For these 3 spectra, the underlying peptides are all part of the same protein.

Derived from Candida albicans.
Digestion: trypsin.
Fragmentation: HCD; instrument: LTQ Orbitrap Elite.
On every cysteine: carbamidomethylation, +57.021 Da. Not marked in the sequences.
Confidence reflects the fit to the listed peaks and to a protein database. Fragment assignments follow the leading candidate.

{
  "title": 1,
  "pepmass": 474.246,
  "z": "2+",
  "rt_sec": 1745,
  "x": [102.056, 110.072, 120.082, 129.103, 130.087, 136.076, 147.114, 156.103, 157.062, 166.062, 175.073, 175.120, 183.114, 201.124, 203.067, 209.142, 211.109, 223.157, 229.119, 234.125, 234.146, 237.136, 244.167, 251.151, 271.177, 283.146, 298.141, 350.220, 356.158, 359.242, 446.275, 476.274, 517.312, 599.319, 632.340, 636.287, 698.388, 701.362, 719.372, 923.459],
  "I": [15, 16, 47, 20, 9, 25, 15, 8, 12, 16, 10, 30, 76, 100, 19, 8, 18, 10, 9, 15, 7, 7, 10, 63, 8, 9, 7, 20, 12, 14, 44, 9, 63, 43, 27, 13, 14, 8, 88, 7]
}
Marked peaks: {"175.120": "y1", "359.242": "y3", "446.275": "y4", "517.312": "y5", "632.340": "y6", "719.372": "y7", "229.119": "b2", "271.177": "y2-NH3", "701.362": "y7-H2O", "211.109": "b2-H2O", "298.141": "b3-H2O", "102.056": "a1", "201.124": "a2", "175.073": "internal SD-CO", "203.067": "internal SD"}
What it could be:
1. EVSDASAIR | 99%

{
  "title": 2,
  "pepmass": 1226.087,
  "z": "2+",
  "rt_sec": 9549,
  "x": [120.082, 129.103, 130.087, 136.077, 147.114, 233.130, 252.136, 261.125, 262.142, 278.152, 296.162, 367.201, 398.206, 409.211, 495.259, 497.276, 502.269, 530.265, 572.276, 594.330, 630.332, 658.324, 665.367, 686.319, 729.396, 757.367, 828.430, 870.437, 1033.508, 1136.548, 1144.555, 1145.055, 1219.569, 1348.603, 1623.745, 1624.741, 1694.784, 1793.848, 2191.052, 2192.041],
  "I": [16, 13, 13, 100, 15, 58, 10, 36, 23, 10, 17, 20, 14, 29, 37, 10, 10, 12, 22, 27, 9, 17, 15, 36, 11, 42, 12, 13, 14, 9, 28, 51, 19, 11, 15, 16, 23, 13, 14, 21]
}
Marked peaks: {"147.114": "y1", "262.142": "y2", "409.211": "y3", "572.276": "y4", "686.319": "y5", "870.437": "y7", "1033.508": "y8", "1219.569": "y10", "1348.603": "y11", "1623.745": "y13", "1793.848": "y15", "2191.052": "y19", "1144.555": "y20++", "261.125": "b2", "530.265": "b5", "658.324": "b6", "828.430": "b8", "129.103": "y1-H2O", "130.087": "y1-NH3", "233.130": "a2", "502.269": "a5", "630.332": "a6", "278.152": "internal PPT-H2O", "296.162": "internal PPT", "367.201": "internal PPTA", "398.206": "internal PTAQ", "495.259": "internal PPTAQ", "497.276": "internal PTAQV", "594.330": "internal PPTAQV", "120.082": "Imm-F", "136.077": "Imm-Y", "1145.055": "y20++ isotope", "1624.741": "y13 isotope", "2192.041": "y19 isotope"}
What it could be:
1. YPPTAQVAFQEGEYLANYFDK | 99%

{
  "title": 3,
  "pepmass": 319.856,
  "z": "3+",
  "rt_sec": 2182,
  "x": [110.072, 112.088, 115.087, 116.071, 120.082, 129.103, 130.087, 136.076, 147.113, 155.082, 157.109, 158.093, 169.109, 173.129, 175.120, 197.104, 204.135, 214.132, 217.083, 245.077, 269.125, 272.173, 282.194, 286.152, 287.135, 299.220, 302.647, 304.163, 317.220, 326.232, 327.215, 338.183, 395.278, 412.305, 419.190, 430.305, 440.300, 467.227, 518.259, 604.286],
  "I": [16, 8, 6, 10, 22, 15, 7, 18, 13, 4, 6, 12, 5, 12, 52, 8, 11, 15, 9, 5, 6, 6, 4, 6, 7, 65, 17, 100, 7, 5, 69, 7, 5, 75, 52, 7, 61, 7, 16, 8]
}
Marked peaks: {"175.120": "y1", "304.163": "y2", "419.190": "y3", "518.259": "y4", "214.132": "b2", "327.215": "b3", "440.300": "b4", "157.109": "y1-H2O", "158.093": "y1-NH3", "286.152": "y2-H2O", "287.135": "y2-NH3", "197.104": "b2-NH3", "299.220": "a3", "412.305": "a4", "217.083": "internal DE-CO", "245.077": "internal DE", "112.088": "Imm-R-NH3"}
What it could be:
1. RGLLVDER | 99%

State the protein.
NADH:ubiquinone reductase (non-electrogenic) (NDE1, Q5AEC9).

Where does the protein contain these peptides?
EVSDASAIR (252-260), RGLLVDER (417-424), YPPTAQVAFQEGEYLANYFDK (444-464).

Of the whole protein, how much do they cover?
Together they cover 38 out of 574 residues (7%).